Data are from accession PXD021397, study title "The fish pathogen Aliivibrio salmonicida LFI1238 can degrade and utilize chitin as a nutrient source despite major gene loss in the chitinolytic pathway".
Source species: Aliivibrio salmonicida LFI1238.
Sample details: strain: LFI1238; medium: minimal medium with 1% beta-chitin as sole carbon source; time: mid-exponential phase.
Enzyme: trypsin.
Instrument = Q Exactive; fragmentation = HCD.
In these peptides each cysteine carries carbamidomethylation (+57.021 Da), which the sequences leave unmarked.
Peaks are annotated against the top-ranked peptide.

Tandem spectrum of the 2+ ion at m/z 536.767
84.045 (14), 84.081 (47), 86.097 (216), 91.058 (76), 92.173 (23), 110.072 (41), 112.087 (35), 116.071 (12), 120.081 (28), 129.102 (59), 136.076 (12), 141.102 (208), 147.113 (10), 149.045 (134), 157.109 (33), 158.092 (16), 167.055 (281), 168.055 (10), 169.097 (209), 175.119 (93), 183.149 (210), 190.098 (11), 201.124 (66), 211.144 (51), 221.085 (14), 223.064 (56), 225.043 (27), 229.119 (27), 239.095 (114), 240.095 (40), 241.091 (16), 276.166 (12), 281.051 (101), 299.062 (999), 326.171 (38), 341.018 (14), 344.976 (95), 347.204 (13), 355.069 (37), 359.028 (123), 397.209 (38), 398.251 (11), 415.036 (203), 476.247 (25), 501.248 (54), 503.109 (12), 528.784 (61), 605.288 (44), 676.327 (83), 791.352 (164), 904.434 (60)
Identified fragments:
m/z 175.119: y1 +R
m/z 276.166: y2 +T
m/z 347.204: y3 +A
m/z 476.247: y4 +E
m/z 605.288: y5 +E
m/z 676.327: y6 +A
m/z 791.352: y7 +D
m/z 904.434: y8 +I
m/z 501.248: y9^2 +P
m/z 169.097: b2 +AP
m/z 397.209: b4 +ID
m/z 157.109: y1-H2O
m/z 158.092: y1-NH3
m/z 141.102: a2
m/z 326.171: int PID
m/z 84.045: imm. E-H2O
m/z 86.097: imm. L/I
m/z 112.087: imm. R-NH3
Interpretation: APIDAEEATR (99%)
Mods: none
Theoretical neutral mass: 1071.5197 Da
Share of listed intensity explained: 31%
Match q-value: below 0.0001
Protein's organism: Aliivibrio salmonicida
Observed mass: 1071.519 Da
Residues the ladder does not order: none